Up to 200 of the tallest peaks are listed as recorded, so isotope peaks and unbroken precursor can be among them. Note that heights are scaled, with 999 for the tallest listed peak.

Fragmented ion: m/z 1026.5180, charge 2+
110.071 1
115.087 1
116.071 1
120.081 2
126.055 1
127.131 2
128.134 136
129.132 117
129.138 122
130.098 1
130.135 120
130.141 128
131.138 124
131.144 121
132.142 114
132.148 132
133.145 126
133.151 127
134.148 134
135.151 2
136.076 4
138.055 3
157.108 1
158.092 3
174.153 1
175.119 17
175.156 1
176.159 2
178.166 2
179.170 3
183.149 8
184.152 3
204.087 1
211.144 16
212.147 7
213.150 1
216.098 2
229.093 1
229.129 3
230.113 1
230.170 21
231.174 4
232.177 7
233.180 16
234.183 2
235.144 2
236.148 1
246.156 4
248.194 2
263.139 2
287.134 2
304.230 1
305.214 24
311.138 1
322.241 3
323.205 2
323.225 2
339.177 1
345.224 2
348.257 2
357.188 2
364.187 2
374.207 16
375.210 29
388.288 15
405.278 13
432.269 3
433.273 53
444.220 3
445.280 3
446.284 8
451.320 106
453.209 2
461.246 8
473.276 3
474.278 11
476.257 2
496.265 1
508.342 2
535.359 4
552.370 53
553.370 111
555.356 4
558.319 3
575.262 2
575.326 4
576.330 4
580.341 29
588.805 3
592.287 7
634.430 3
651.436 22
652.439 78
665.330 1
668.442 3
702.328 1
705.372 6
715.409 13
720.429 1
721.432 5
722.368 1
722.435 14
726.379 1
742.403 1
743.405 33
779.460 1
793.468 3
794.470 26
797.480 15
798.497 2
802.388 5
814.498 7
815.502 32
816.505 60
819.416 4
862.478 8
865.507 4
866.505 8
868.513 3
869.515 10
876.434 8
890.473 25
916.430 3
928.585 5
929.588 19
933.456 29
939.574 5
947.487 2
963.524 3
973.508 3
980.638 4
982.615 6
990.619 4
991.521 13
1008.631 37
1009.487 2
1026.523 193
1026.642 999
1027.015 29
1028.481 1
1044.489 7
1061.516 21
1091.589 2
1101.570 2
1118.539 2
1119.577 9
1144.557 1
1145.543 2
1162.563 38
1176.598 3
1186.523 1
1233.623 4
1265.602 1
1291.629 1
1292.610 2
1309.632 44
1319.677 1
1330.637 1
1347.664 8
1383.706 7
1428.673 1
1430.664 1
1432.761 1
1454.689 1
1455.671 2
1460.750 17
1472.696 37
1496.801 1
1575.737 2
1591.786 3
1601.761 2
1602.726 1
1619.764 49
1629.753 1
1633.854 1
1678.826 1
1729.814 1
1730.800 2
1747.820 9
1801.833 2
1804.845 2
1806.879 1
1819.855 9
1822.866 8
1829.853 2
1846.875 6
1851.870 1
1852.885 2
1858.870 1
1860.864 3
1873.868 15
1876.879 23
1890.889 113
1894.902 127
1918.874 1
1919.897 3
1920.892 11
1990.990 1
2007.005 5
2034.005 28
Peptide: [TMTpro]-QFYFTQGGNLMSQAR [almost certain, 99%]
Modified residues: a TMTpro tag on the N-terminus | Molecular formula: C85[13C]7H139N23[15N]2O26S | Backbone bonds with an ion: 14 of 14 | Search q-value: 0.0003 | Source protein: Adaptor protein, phosphotyrosine interacting with PH domain and leucine zipper 1 (Appl1, A0ABK0M7T7) | Location: 300-314 | Protein's organism: Rattus norvegicus | Observed mass: 2051.021 Da | Residues the ladder does not order: none
Fragment matches:
1026.523 → prec(2+)
128.134 → reporter ion
134.148 → reporter ion
132.148 → reporter ion
130.141 → reporter ion
133.151 → reporter ion
133.145 → reporter ion
131.138 → reporter ion
129.138 → reporter ion
131.144 → reporter ion
130.135 → reporter ion
129.132 → reporter ion
132.142 → reporter ion
433.273 → b1
1619.764 → y14
1309.632 → y12
1162.563 → y11
1472.696 → y13
743.405 → b3
580.341 → b2
933.456 → y9
890.473 → b4
305.214 → tag ion
1061.516 → y10
175.119 → y1
1460.750 → b10
405.278 → a1
715.409 → a3
991.521 → b5
1119.577 → b6
876.434 → y8
862.478 → a4
1347.664 → b9
461.246 → y4
592.287 → y5
1044.489 → y10-NH3
705.372 → y6
802.388 → y7-NH3
136.076 → Imm-Y
246.156 → y2
1233.623 → b8
819.416 → y7
229.129 → y2-NH3
1176.598 → b7
444.220 → y4-NH3
158.092 → y1-NH3
916.430 → y9-NH3
1591.786 → b11
973.508 → b5-H2O
963.524 → a5
1101.570 → b6-H2O
135.151 → reporter ion
120.081 → Imm-F
1145.543 → y11-NH3
575.262 → y5-NH3
1292.610 → y12-NH3
1091.589 → a6
1455.671 → y13-NH3
357.188 → y3-NH3
287.134 → internal TQG
127.131 → reporter ion
1601.761 → y14-H2O
1602.726 → y14-NH3
1319.677 → a9
1144.557 → y11-H2O
1330.637 → b9-NH3
1291.629 → y12-H2O
1432.761 → a10
1454.689 → y13-H2O
229.093 → internal GGN
726.379 → b3-NH3
1678.826 → b12
1806.879 → b13
157.108 → y1-H2O

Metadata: Species sampled: Rattus norvegicus. The protease here was trypsin. Acquisition instrument: Q Exactive HF.